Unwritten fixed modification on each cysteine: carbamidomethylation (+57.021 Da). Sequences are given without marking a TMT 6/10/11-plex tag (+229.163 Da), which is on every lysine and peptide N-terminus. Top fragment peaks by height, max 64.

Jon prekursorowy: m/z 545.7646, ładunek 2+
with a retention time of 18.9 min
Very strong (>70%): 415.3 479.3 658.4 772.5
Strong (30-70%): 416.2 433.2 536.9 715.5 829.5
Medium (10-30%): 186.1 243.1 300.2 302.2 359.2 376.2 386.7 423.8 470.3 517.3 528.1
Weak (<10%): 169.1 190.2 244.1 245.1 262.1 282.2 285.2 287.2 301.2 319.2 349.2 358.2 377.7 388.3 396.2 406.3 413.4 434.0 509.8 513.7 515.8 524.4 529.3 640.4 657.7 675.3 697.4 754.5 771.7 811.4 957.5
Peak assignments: {"y2-NH3": 245.1, "y2": 262.1, "b1": 287.2, "y3-NH3": 302.2, "y3": 319.2, "y4-H2O": 358.2, "y4-NH3": 359.2, "y4": 376.2, "a2": 388.3, "y5": 433.2, "y5 isotope": 434.0, "a3": 517.3, "parent-H2O++": 536.9, "b4-H2O": 640.4, "b4": 658.4, "y7": 675.3, "b5-H2O": 697.4, "b5": 715.5, "b6-H2O": 754.5, "b6": 772.5, "b7-H2O": 811.4, "b7": 829.5, "b8": 957.5}
Possible sequences:
#1 GEELGGGQD (0.99)
Molecular formula: C41[13C]4H72N11[15N]O19
Calculated monoisotopic mass: 1089.5141 Da
Share of listed intensity explained: 56%
Protein: UBX domain-containing protein 1 (UBXN1, Q04323)
Protein positions: 248-256
Organism: Homo sapiens
Residues whose order the peaks leave open: E3-L4

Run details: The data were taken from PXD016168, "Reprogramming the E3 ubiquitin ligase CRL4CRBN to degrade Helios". Sample: Homo sapiens. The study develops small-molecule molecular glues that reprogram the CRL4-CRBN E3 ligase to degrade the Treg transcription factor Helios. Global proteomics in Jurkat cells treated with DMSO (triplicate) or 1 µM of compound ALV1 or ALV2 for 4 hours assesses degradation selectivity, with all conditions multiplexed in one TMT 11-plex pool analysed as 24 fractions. Enzyme used for proteolysis: trypsin. Mass spectrometer Orbitrap Fusion Lumos, fragmentation CID. The fragment scans are low resolution (about ±0.5 m/z).